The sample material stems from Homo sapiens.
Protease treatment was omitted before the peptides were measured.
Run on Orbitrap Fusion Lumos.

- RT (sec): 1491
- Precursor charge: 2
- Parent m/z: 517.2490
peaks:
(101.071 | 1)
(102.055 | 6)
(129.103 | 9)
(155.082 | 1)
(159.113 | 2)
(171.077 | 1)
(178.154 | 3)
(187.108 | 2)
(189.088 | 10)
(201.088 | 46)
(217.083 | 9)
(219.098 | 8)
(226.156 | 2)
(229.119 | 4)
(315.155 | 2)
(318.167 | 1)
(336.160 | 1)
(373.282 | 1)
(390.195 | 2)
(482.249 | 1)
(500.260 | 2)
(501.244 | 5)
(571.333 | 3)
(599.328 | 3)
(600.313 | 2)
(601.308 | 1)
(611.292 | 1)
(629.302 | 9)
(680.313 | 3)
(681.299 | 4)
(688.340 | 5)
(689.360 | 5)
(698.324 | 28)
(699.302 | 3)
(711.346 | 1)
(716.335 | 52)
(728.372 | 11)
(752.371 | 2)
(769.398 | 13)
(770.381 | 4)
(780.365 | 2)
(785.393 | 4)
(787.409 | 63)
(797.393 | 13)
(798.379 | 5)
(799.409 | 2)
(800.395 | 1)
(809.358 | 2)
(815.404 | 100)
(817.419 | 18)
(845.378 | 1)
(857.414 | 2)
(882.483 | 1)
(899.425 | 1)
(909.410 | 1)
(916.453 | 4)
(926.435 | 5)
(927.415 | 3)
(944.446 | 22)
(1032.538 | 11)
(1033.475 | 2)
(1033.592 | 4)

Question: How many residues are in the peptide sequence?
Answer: Residue count: 9.

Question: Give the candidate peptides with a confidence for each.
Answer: {"SEQRQSVEA": "near certain, 99%"}

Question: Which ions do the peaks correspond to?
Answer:
* 101.071 = immonium Q
* 102.055 = immonium E
* 159.113 = internal-SV-CO
* 187.108 = internal-SV
* 189.088 = a2+
* 201.088 = y2-H2O+
* 217.083 = b2+
* 219.098 = y2+
* 229.119 = internal-VE
* 315.155 = b5++
* 318.167 = y3+
* 500.260 = internal-QRQS
* 501.244 = b4+
* 601.308 = a5+
* 611.292 = b5-H2O+
* 629.302 = b5+
* 688.340 = a6+
* 689.360 = y6+
* 698.324 = b6-H2O+
* 699.302 = b6-NH3+
* 716.335 = b6+
* 787.409 = a7+
* 797.393 = b7-H2O+
* 798.379 = b7-NH3+
* 799.409 = y7-H2O+
* 800.395 = y7-NH3+
* 815.404 = b7+
* 817.419 = y7+
* 916.453 = a8+
* 926.435 = b8-H2O+
* 927.415 = b8-NH3+
* 944.446 = b8+

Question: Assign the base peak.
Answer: The ion at m/z 815.404 is b7+, corresponding to the first 7 residues (SEQRQSV), charge 1+.